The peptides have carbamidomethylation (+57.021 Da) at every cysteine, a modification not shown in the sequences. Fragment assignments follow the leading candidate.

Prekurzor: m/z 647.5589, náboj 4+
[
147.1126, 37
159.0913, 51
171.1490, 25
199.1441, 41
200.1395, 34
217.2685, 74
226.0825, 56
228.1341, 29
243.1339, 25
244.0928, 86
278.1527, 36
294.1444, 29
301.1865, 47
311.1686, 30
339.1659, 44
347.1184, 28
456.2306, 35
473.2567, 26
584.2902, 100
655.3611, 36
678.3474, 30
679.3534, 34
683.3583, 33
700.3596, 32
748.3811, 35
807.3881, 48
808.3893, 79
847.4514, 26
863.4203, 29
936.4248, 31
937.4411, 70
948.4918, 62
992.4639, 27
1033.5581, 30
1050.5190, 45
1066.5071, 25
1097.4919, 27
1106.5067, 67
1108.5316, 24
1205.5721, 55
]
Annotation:
y1 +K 147.11
y6 700.36
y7 +Y 863.42
y8 +E 992.46
y9 +N 1106.51
y10 +V 1205.57
y18 2+ 1066.51
b4 456.23
b5 +Q 584.29
b6 +V 683.36
a6 655.36
Peptide candidates:
#1 GRQNQVQDNENVVNEYSSHLEK (prob. 90%)
Modified residues: none
Elemental formula: C106H167N35O41
Calculated monoisotopic mass: 2586.2059 Da
Explained intensity: 28%
Bond coverage: 9 of 21
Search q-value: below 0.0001
Protein match: Fibrinogen beta chain (FGB, P02676)
Taxon: Bos taurus
Observed mass: 2586.206 Da

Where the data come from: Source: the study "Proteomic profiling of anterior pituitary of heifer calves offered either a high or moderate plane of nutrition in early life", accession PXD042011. The sample is from Bos taurus. Frozen pituitary tissue was bead-homogenised and the protein extracted, then digested with the PreOmics iST kit. Label-free LC-MS/MS used an M-Class UPLC coupled to a Q Exactive HF-X in random order. Proteins were quantified with MaxQuant. The sample: material: anterior pituitary; treatment: high plane of nutrition; time: 21 weeks of age. Digestion was done with trypsin. Ions fragmented via HCD.